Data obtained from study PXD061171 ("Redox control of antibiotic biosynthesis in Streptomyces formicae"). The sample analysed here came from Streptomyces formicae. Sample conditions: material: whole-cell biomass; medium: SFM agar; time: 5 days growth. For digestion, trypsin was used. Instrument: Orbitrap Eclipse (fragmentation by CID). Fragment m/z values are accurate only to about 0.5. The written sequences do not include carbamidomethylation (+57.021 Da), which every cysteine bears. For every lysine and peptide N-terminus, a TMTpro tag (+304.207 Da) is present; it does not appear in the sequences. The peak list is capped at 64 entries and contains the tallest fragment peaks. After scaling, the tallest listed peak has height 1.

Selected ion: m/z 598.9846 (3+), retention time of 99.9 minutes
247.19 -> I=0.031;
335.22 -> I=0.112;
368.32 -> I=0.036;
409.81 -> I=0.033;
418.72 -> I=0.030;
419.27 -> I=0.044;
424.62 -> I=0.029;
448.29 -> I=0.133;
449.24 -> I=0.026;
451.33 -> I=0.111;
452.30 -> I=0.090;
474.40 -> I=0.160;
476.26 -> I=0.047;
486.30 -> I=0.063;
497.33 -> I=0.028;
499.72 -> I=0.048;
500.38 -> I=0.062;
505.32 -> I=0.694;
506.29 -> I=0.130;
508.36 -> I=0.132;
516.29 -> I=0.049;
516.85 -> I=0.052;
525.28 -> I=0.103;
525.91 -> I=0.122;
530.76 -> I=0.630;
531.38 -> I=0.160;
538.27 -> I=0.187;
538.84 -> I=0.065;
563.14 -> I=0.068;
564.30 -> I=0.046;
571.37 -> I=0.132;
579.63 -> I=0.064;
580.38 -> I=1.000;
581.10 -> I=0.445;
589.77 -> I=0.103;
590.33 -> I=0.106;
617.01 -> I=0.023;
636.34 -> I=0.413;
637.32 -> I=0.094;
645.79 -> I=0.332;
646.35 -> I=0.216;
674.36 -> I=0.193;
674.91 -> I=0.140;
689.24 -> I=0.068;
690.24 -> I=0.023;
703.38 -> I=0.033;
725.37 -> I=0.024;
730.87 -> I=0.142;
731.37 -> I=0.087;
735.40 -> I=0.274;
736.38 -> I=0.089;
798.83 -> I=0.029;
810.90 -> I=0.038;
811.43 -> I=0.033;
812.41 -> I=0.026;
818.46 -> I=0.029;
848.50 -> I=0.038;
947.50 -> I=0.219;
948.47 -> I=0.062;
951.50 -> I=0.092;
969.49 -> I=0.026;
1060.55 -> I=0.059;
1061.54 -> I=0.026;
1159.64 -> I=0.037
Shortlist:
1. GIDLDEIVMGLCR 0.99
Modified residues: only the fixed ones
Chemical formula: C70[13C]7H132N18[15N]2O24S2
Monoisotopic mass: 1793.9340 Da
Backbone bonds with an ion: 10 of 12
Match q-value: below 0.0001
Order not fixed by the main ion series: G1-D3
Peak assignments:
247.19 -> I=0.031 "n/a";
335.22 -> I=0.112 "y(2)";
368.32 -> I=0.036 "y(6)^2+";
409.81 -> I=0.033 "n/a";
418.72 -> I=0.030 "n/a";
419.27 -> I=0.044 "n/a";
424.62 -> I=0.029 "n/a";
448.29 -> I=0.133 "y(3)";
449.24 -> I=0.026 "y(3) 13C";
451.33 -> I=0.111 "n/a";
452.30 -> I=0.090 "n/a";
474.40 -> I=0.160 "b(6)^2+";
476.26 -> I=0.047 "n/a";
486.30 -> I=0.063 "n/a";
497.33 -> I=0.028 "n/a";
499.72 -> I=0.048 "n/a";
500.38 -> I=0.062 "n/a";
505.32 -> I=0.694 "y(4)";
506.29 -> I=0.130 "y(4) 13C";
508.36 -> I=0.132 "n/a";
516.29 -> I=0.049 "n/a";
516.85 -> I=0.052 "n/a";
525.28 -> I=0.103 "n/a";
525.91 -> I=0.122 "n/a";
530.76 -> I=0.630 "b(7)^2+";
531.38 -> I=0.160 "n/a";
538.27 -> I=0.187 "n/a";
538.84 -> I=0.065 "n/a";
563.14 -> I=0.068 "n/a";
564.30 -> I=0.046 "n/a";
571.37 -> I=0.132 "b(8)-H2O^2+";
579.63 -> I=0.064 "n/a";
580.38 -> I=1.000 "b(8)^2+";
581.10 -> I=0.445 "n/a";
589.77 -> I=0.103 "n/a";
590.33 -> I=0.106 "b(3)";
617.01 -> I=0.023 "n/a";
636.34 -> I=0.413 "y(5)";
637.32 -> I=0.094 "y(5) 13C";
645.79 -> I=0.332 "b(9)^2+";
646.35 -> I=0.216 "n/a";
674.36 -> I=0.193 "b(10)^2+";
674.91 -> I=0.140 "n/a";
689.24 -> I=0.068 "n/a";
690.24 -> I=0.023 "n/a";
703.38 -> I=0.033 "b(4)";
725.37 -> I=0.024 "n/a";
730.87 -> I=0.142 "b(11)^2+";
731.37 -> I=0.087 "n/a";
735.40 -> I=0.274 "y(6)";
736.38 -> I=0.089 "y(6) 13C";
798.83 -> I=0.029 "n/a";
810.90 -> I=0.038 "b(12)^2+";
811.43 -> I=0.033 "n/a";
812.41 -> I=0.026 "n/a";
818.46 -> I=0.029 "b(5)";
848.50 -> I=0.038 "y(7)";
947.50 -> I=0.219 "b(6)";
948.47 -> I=0.062 "b(6) 13C";
951.50 -> I=0.092 "n/a";
969.49 -> I=0.026 "n/a";
1060.55 -> I=0.059 "b(7)";
1061.54 -> I=0.026 "b(7) 13C";
1159.64 -> I=0.037 "b(8)"